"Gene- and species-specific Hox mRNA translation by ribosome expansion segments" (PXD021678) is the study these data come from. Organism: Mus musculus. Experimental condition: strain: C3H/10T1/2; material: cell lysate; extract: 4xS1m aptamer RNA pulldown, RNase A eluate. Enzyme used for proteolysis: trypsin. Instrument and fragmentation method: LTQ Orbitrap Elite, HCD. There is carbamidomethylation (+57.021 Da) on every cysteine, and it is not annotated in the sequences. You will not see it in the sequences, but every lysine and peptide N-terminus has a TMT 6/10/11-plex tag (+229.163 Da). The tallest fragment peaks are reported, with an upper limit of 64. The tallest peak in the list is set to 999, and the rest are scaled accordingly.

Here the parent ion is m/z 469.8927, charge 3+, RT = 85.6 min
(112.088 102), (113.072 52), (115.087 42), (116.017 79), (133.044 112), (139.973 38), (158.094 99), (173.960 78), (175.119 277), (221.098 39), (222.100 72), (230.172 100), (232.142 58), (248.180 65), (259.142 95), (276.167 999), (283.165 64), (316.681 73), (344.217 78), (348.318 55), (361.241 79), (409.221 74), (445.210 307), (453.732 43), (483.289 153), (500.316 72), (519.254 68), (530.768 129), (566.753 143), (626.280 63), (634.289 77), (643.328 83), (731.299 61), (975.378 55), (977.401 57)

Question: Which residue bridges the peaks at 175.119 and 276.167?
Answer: Taking the difference yields 101.048, in agreement with threonine (T), residue mass 101.048.

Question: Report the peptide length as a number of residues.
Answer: It contains 9 residues.

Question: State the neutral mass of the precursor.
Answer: Computed: 1406.656 Da. Method: (m/z − 1.00728) × 3.

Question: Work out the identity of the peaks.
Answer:
  175.119 y1
  276.167 y2
  519.254 y4
  634.289 y5
  344.217 b1
  500.316 b2
  445.210 b5²⁺
  566.753 b7²⁺
  158.094 y1-NH3
  259.142 y2-NH3
  731.299 y6-NH3
  483.289 b2-NH3
  643.328 b3-NH3
  112.088 immonium R-NH3
  133.044 immonium C(cam)
  230.172 tag ion

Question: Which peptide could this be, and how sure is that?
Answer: NRCNDQDTR
Reliability: firm
Close rivals: none close

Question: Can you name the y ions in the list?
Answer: y1, y2, y4 and y5.

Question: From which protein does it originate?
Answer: Fibronectin (Fn1, P11276), residues 230 to 238.

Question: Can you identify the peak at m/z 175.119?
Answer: m/z 175.119 is identified as y1, representing the last residue (R), charge 1+.